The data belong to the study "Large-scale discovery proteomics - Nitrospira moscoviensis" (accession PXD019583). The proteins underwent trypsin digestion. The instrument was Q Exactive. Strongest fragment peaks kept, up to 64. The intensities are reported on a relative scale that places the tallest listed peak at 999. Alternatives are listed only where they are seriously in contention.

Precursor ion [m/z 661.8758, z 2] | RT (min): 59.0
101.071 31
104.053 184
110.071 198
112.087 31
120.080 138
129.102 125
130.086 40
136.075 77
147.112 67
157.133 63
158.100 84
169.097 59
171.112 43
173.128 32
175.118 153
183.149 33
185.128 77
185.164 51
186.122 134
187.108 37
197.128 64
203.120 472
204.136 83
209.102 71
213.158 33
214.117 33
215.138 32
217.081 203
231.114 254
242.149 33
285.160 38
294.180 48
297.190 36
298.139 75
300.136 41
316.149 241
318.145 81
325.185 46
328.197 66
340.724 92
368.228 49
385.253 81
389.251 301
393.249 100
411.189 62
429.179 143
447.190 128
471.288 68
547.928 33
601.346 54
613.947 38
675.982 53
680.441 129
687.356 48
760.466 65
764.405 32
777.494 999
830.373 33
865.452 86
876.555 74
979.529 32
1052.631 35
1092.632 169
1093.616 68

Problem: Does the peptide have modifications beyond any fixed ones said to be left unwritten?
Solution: No modifications to list.

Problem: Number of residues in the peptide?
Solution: Peptide length = 12 residues.

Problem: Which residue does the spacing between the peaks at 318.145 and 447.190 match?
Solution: It works out to 129.045, which fits glutamate (E) (residue mass 129.043).

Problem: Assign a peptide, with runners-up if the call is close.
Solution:
  MVSEVPPVVPLR: 99%

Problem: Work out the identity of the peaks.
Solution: [(175.118, "y1"), (385.253, "y3"), (680.441, "y6"), (340.724, "y6 2+"), (777.494, "y7"), (389.251, "y7 2+"), (876.555, "y8"), (1092.632, "y10"), (231.114, "b2"), (318.145, "b3"), (447.190, "b4"), (368.228, "y3-NH3"), (760.466, "y7-NH3"), (300.136, "b3-H2O"), (429.179, "b4-H2O"), (203.120, "a2"), (169.097, "internal VS-H2O"), (187.108, "internal VS"), (197.128, "internal VP"), (217.081, "internal SE"), (294.180, "internal VPP"), (298.139, "internal VSE-H2O"), (316.149, "internal VSE"), (393.249, "internal VPPV"), (104.053, "immonium M"), (112.087, "immonium R-NH3")]

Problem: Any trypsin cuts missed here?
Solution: No.